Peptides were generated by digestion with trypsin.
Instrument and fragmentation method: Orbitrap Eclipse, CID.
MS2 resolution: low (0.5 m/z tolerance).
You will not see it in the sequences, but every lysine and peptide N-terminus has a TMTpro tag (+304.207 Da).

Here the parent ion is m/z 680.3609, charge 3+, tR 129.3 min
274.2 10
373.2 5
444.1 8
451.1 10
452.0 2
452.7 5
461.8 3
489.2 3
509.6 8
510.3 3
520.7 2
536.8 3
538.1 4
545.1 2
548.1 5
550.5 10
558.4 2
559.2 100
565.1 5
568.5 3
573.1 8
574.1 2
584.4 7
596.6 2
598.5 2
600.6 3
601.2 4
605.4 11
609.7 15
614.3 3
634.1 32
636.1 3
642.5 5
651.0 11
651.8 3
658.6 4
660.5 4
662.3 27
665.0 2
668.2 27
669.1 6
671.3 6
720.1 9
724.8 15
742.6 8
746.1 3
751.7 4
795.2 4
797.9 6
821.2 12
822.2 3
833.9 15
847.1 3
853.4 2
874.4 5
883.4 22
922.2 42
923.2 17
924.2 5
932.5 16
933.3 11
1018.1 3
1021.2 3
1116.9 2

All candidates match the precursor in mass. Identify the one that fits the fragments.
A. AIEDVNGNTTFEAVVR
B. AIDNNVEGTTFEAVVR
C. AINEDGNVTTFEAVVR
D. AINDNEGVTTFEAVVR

Result: C, AINEDGNVTTFEAVVR. Series b and y, matched ions: 9 for A, 9 for B, 14 for C and 11 for D.

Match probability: 99%
Annotation:
b8^2+	559.2
y8	922.2
b14^2+	883.4
y8 M+1	923.2
b11-H2O^2+	724.8
b13^2+	833.9
b9^2+	609.7
y7	821.2
b10-H2O^2+	651.0
y2	274.2
y6	720.1
b7^2+	509.6
y5	573.1
y4	444.1
y3	373.2
y7 M+1	822.2
y8^2+	461.8
b2	489.2
y11^2+	596.6
y5 M+1	574.1